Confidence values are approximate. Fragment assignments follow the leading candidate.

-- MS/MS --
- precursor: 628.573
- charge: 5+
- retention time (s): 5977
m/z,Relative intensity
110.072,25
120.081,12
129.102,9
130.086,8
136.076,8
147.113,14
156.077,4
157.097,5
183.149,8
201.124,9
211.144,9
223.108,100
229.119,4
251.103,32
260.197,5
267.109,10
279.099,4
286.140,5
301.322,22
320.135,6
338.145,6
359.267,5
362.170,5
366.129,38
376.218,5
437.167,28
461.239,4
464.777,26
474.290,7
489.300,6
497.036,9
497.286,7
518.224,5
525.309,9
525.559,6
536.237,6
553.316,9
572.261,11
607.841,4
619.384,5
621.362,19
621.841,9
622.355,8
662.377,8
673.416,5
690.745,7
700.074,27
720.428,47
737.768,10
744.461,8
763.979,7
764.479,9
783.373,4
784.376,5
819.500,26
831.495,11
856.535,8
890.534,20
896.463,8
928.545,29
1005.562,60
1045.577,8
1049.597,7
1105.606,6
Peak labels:
110.072 → imm(H)
129.102 → y1-H2O
130.086 → y1-NH3
147.113 → y1
267.109 → b2
320.135 → b3-H2O
338.145 → b3
376.218 → y3
464.777 → y9++
489.300 → y4
553.316 → b10++
572.261 → b5
621.841 → b11++
662.377 → b18+++
673.416 → y6
700.074 → b19+++
737.768 → b20+++
744.461 → y7
763.979 → y15-H2O++
764.479 → y15-H2O++ isotope
831.495 → y8
856.535 → y24+++
928.545 → y9
1049.597 → b19++
1105.606 → b10
Candidates, best first:
1) HEAPHPPLLLHPVRPPVPLIPSAALLTQK (99%)
Chemical formula: C148H240N40O35; Monoisotopic mass: 3137.8230 Da; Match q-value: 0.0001
Probably co-isolated: SYDAVVFDVLK (2+, m/z 628.33): b2 251.103, y2 260.197, y3 359.267, b3 366.129, b4 437.167, y4 474.290, b5 536.237, y5 621.362, y6 720.428, y7 819.500, y8 890.534, y9 1005.562

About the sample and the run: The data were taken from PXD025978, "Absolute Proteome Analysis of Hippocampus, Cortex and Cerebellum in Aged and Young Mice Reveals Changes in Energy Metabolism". In terms of species, the sample is from Mus musculus. Conditions of this sample: strain: C57BL/10J; extract: SDS lysate, MED FASP LysC and trypsin digest. The protease here was trypsin. Instrument and fragmentation method: Q Exactive HF, HCD.